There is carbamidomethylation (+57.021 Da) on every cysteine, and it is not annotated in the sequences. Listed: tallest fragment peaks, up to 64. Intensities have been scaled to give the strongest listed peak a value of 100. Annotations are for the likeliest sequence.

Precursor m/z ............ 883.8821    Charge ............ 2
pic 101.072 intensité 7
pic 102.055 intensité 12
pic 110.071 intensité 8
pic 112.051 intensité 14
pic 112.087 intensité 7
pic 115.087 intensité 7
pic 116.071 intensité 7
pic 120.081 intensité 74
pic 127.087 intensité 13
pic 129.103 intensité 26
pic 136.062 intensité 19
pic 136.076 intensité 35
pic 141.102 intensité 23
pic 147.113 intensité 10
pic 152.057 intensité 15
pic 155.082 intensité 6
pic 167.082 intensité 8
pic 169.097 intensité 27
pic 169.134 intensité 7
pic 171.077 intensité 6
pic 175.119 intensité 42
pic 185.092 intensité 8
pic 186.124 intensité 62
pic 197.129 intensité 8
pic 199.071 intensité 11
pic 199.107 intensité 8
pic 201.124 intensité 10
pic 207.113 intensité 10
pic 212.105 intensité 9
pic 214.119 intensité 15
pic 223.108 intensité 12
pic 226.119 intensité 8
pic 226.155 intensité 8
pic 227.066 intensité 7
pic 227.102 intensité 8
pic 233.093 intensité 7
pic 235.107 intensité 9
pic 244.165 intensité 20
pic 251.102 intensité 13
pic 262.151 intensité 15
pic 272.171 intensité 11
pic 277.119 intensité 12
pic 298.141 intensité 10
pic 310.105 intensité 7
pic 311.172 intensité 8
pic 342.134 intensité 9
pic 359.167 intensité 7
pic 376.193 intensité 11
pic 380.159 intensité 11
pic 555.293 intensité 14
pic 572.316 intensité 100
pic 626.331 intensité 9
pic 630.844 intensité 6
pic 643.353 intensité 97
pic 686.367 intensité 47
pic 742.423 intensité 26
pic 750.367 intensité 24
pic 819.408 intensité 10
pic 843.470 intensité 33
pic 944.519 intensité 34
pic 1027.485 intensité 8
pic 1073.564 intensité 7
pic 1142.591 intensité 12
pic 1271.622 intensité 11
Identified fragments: y_1+ +R at 175.119, y_2+ +S at 262.151, y_3+ +N at 376.193, y_5+ +PV at 572.316, y_6+ +A at 643.353, y_7+ +V at 742.423, y_8+ +T at 843.470, y_9+ +T at 944.519, y_10+ +E at 1073.564, b_2+ +YS at 251.102, y_3-NH3+ at 359.167, y_5-NH3+ at 555.293, y_6-NH3+ at 626.331, y_11-H3PO4+ at 1142.591, y_12-H3PO4+ at 1271.622, b_2-H2O+ at 233.093, b_3-H2O+ at 380.159, a_2+ at 223.108, int. AP-CO at 141.102, int. AP at 169.097, int. PV-CO at 169.134, int. VN-CO at 186.124, int. PV at 197.129, int. TV at 201.124, int. SF-CO at 207.113, int. VN at 214.119, int. SF at 235.107, int. FE at 277.119, int. PVN at 311.172, imm. E at 102.055, imm. R-NH3 at 112.087, imm. F at 120.081, imm. Y at 136.076
Best hit: YSFES(ph)ETTVAPVNSR
How sure: firm, 98%
Alternatives: none
Elemental formula: C73H112N19O30P
Precursor error: -3.6 ppm
Intensity explained: 68%
Bonds covered: 10 of 14
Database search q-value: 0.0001
From protein: Uncharacterized protein (NCU08986, U9W578)
Order not shown by the fragments: Y1-S2, F3-S5, P11-V12

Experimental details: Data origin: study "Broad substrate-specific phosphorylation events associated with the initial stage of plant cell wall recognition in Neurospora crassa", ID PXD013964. Sample source (organism): Neurospora crassa. Protein cleavage by trypsin. The instrument in this experiment was Q Exactive.